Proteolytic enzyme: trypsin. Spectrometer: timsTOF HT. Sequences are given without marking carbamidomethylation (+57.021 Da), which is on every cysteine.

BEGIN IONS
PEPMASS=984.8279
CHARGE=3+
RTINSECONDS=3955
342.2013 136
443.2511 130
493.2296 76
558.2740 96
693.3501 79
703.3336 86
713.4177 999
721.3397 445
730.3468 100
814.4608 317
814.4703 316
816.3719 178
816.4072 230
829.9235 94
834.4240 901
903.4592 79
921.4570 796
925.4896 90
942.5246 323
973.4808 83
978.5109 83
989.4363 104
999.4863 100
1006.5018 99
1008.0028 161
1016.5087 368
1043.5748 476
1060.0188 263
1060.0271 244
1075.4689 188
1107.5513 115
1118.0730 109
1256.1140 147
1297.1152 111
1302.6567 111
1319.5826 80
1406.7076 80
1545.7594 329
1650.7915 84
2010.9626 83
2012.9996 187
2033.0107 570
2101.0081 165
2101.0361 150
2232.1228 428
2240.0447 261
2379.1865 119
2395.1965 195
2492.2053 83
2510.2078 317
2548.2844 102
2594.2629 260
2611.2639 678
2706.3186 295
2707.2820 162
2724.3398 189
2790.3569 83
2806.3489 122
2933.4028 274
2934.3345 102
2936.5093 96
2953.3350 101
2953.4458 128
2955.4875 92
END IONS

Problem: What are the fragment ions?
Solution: y6+ 713.4177, y7+ 814.4703, y8+ 942.5246, y9+ 1043.5748, y13+ 1545.7594, y14++ 829.9235, y15++ 903.4592, y17++ 1016.5087, y18++ 1060.0188, y19+ 2232.1228, y20+ 2395.1965, y21+ 2510.2078, y22+ 2611.2639, y23+ 2724.3398, b3+ 342.2013, b4+ 443.2511, b5+ 558.2740, b6+ 721.3397, b7+ 834.4240, b8+ 921.4570, b14+ 1650.7915, b19+ 2240.0447, b23+ 2707.2820, b24+ 2806.3489, y8-NH3+ 925.4896, y17-NH3++ 1008.0028, y18-H2O+ 2101.0361, y19-H2O++ 1107.5513, y21-H2O+ 2492.2053, y23-H2O+ 2706.3186, b6-H2O+ 703.3336, b7-H2O+ 816.4072, a6+ 693.3501, LTDY internal 493.2296

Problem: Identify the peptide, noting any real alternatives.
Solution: DILTDYLSPEFIQDMQTQTPEQIVK
Confidence in the match: confident, 99%

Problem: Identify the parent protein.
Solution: MACPF domain-containing protein (D1632_02700, A0A3M7LDU7), residues 169 to 193.

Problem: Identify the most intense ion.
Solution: Peak m/z 713.4177 -> y6+: the last 6 residues (PEQIVK), charge 1+.

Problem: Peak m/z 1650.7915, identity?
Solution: The ion observed at m/z 1650.7915 is b14+. It represents the first 14 residues (DILTDYLSPEFIQD), charge 1+.

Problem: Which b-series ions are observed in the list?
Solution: b3, b4, b5, b6, b7, b8, b14, b19, b23 and b24.